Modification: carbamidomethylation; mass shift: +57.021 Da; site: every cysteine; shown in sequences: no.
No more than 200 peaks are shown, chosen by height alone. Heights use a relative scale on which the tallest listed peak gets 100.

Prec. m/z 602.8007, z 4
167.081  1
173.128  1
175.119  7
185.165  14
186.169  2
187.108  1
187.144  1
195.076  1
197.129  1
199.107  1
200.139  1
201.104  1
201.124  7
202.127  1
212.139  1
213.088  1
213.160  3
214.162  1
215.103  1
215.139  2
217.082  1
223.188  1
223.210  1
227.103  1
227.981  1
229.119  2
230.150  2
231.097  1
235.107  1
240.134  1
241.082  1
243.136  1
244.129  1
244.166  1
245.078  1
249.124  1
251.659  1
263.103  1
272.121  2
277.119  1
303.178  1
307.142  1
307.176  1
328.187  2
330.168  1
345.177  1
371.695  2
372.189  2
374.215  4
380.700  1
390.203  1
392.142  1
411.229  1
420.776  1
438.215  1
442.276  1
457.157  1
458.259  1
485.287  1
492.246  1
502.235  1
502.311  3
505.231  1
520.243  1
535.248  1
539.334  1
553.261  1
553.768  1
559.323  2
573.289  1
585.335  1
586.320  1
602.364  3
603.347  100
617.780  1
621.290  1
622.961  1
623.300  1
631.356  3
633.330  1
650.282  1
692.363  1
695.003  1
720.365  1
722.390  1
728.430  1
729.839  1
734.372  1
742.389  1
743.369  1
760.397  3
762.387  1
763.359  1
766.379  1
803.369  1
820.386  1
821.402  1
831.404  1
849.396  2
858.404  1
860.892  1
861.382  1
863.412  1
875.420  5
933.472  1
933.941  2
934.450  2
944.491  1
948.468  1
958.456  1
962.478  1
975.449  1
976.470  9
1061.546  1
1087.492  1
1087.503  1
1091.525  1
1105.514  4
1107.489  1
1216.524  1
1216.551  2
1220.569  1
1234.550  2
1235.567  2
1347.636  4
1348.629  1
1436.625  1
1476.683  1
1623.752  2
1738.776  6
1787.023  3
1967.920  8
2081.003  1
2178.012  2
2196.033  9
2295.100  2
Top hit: LVDITKDFELEETDEEKAQR (prob. 99%)
Modified residues: none
Formula: C103H166N26O40
Error: -0.7 ppm
Share of listed intensity explained: 51%
Cleavages seen: 19 of 19
Observed mass: 2407.174 Da
Order not shown by the fragments: none
Matched peaks: 175.119: y1+ | 303.178: y2+ | 374.215: y3+ | 502.311: y4+ | 251.659: y4++ | 631.356: y5+ | 760.397: y6+ | 380.700: y6++ | 875.420: y7+ | 438.215: y7++ | 976.470: y8+ | 1105.514: y9+ | 553.261: y9++ | 1234.550: y10+ | 617.780: y10++ | 1347.636: y11+ | 1476.683: y12+ | 1623.752: y13+ | 1738.776: y14+ | 933.941: y15++ | 622.961: y15+++ | 1967.920: y16+ | 2081.003: y17+ | 2196.033: y18+ | 2295.100: y19+ | 213.160: b2+ | 328.187: b3+ | 1061.546: b9+ | 485.287: y4-NH3+ | 307.176: y5-H2O++ | 742.389: y6-H2O+ | 743.369: y6-NH3+ | 371.695: y6-H2O++ | 372.189: y6-NH3++ | 858.404: y7-NH3+ | 958.456: y8-H2O+ | 1087.503: y9-H2O+ | 1216.551: y10-H2O+ | 729.839: y12-H2O++ | 803.369: y13-H2O++ | 860.892: y14-H2O++ | 861.382: y14-NH3++ | 2178.012: y18-H2O+ | 185.165: a2+ | 187.108: internal VD-CO | 187.144: internal IT-CO | 197.129: internal IT-H2O | 200.139: internal KA | 201.124: internal DI-CO | 212.139: internal TK-H2O | 213.088: internal ET-H2O | 215.103: internal VD | 215.139: internal IT | 217.082: internal TD | 229.119: internal DI | 230.150: internal TK | 231.097: internal ET | 235.107: internal DF-CO | 243.136: internal EL | 244.129: internal KD | 245.078: internal DE | 249.124: internal FE-CO | 263.103: internal DF | 277.119: internal FE | 330.168: internal DIT | 345.177: internal TKD | 390.203: internal FEL | 392.142: internal DFE | 458.259: internal DITK | 492.246: internal TKDF | 505.231: internal DFEL | 520.243: internal KDFE | 186.169: a2+ iso1 | 202.127: internal DI-CO iso1 | 214.162: b2+ iso1 | 623.300: y15+++ iso1 | 934.450: y15++ iso1 | 1348.629: y11+ iso1

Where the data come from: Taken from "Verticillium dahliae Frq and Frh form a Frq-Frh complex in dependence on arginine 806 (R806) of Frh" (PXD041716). Organism(s): Verticillium dahliae JR2. Conditions of this sample: strain: JR2; material: mycelium; medium: simulated xylem medium; time: 2 days; extract: GFP pull-down eluate. Digested with trypsin. These spectra were measured on Q Exactive HF. Peaks come from MaxQuant's processed lists, in which most multiply charged fragments are given as 1+.